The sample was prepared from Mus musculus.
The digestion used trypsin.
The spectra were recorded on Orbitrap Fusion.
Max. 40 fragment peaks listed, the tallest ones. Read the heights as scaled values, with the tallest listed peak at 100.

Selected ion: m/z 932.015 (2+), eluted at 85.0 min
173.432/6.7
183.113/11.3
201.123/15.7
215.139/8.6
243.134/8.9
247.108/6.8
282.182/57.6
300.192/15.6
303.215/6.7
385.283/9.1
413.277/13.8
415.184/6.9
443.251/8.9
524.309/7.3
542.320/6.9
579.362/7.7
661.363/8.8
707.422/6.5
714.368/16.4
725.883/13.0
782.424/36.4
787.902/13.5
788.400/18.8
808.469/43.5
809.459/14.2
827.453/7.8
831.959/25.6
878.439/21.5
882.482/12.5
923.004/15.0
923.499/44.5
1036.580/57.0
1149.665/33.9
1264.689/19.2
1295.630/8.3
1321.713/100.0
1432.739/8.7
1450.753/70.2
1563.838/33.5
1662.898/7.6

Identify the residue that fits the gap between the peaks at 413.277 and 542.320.
That is a gap of 129.043, so it matches glutamate (E) (residue mass 129.043).

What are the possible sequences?
VTVLEGDILDTQYLRK
Match confidence: 99%

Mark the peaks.
183.113: b2-H2O
201.123: b2
215.139: internal LE-CO
243.134: internal LE
282.182: b3-H2O
300.192: b3
303.215: y2
385.283: a4
413.277: b4
415.184: internal LEGD
443.251: internal TVLE
524.309: b5-H2O
542.320: b5
579.362: y4
661.363: y11(2+)
707.422: y5
714.368: b7
725.883: y12(2+)
782.424: y13(2+)
808.469: y6
809.459: y6+i
827.453: b8
831.959: y14(2+)
882.482: y15(2+)
923.004: precursor-H2O(2+)
923.499: y7
1036.580: y8
1149.665: y9
1264.689: y10
1321.713: y11
1432.739: y12-H2O
1450.753: y12
1563.838: y13
1662.898: y14

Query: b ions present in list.
b2, b3, b4, b5, b7 and b8.

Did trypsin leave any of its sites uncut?
1 altogether: after R15.